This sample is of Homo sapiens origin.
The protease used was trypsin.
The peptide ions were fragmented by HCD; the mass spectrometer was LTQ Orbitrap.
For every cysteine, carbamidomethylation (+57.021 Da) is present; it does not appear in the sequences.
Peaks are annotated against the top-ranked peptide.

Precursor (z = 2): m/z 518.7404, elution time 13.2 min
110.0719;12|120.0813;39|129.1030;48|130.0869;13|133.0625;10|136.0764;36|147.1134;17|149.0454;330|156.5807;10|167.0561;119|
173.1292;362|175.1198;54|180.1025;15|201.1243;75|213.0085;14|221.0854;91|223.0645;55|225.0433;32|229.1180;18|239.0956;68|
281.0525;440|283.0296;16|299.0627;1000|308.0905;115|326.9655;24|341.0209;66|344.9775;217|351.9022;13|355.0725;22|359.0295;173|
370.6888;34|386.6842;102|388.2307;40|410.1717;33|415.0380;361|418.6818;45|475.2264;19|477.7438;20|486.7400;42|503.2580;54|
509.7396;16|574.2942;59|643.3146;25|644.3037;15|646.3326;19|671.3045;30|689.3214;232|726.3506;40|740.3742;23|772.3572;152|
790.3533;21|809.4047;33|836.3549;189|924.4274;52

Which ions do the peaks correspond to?
175.1198 -> y1+ +R, 388.2307 -> y3+ +NV, 503.2580 -> y4+ +D, 574.2942 -> y5+ +A, 689.3214 -> y6+ +S(fo), 836.3549 -> y7+ +M(ox), 418.6818 -> y7++, 475.2264 -> y8++ +L, 201.1243 -> b2+ +SL, 671.3045 -> y6-H2O+, 772.3572 -> y7-CH4SO+, 386.6842 -> y7-CH4SO++, 410.1717 -> y7-NH3++, 173.1292 -> a2+, 486.7400 -> precursor-CH4SO++, 509.7396 -> precursor-H2O++

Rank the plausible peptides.
SLM(ox)S(fo)ADNVR
Confidence in the match: very likely

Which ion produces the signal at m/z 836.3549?
The ion at m/z 836.3549 is y7+, corresponding to the last 7 residues (MSADNVR), charge 1+.

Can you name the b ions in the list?
b2.

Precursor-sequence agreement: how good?
+0.7 ppm, based on a calculated m/z of 518.7400.